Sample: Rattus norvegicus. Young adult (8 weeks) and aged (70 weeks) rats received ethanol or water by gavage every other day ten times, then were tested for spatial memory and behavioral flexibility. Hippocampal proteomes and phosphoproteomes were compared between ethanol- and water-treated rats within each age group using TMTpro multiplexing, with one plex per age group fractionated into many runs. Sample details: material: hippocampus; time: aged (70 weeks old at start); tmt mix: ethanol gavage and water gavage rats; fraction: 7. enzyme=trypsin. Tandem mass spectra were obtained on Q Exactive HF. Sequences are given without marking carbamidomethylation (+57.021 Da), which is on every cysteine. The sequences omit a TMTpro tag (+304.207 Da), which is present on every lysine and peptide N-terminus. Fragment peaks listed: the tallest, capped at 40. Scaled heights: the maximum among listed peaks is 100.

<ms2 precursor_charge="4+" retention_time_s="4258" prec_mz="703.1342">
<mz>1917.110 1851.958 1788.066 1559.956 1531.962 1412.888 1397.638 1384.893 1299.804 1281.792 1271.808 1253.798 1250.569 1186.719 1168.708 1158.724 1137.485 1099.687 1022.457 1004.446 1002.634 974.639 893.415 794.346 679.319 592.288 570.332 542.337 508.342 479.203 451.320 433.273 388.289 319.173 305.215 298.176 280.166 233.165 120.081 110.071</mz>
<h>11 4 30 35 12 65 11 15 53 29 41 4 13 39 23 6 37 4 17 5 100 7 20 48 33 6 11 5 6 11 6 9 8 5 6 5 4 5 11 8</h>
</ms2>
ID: QHKPSIIFIDEVDSLCGSR
Confidence: very high
Matched intensity: 96%
Bond coverage: 16 of 18
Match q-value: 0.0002
Protein's organism: Rattus norvegicus
Residues whose order the peaks leave open: G17-R19
Assignments:
imm. H	110.07
imm. F	120.08
internal PSI-H2O	280.17
internal PSI	298.18
tag ion	305.22
y3	319.17
b1	433.27
y4	479.20
a2	542.34
b2	570.33
y5	592.29
y6	679.32
y7	794.35
y8	893.42
a3	974.64
b3	1002.63
y9-H2O	1004.45
y9	1022.46
b4	1099.69
y10	1137.49
a5	1158.72
b5-H2O	1168.71
b5	1186.72
y11	1250.57
a6	1271.81
b6-H2O	1281.79
b6	1299.80
a7	1384.89
y12	1397.64
b7	1412.89
a8	1531.96
b8	1559.96
b10	1788.07
b11	1917.11